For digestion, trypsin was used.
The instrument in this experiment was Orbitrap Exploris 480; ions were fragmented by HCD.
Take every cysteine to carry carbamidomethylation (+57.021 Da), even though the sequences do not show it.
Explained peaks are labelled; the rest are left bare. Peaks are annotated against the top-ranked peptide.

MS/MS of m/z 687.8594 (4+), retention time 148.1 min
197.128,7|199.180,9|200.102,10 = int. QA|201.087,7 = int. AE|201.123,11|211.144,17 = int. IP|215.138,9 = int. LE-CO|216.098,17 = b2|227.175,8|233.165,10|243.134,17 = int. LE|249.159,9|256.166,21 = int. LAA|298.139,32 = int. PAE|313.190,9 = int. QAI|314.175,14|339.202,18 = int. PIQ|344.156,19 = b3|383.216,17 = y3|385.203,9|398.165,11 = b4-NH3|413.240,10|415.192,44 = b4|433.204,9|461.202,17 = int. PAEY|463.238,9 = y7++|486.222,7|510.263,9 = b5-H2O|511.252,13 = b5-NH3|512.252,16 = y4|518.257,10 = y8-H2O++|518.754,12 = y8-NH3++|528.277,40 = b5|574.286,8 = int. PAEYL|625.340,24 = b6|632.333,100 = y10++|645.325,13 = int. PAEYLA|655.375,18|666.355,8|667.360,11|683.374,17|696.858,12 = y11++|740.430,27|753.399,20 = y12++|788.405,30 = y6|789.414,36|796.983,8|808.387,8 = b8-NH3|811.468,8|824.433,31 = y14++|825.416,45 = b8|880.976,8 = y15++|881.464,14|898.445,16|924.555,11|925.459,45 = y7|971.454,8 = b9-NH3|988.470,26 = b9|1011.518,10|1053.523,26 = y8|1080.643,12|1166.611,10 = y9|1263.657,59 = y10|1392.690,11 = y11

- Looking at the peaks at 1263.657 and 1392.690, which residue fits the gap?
  Peak-to-peak difference 129.033; matches glutamate (E), residue mass 129.043.

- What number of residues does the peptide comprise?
  A total of 24 residues.

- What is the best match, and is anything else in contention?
  TNQAIPAEYLAALEPIQHYLEAHR
Confidence: high, 99%

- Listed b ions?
  b2, b3, b4, b5, b6, b8 and b9.

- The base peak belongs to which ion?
  m/z 632.333 is due to y10++, that is, the last 10 residues (PIQHYLEAHR), charge 2+.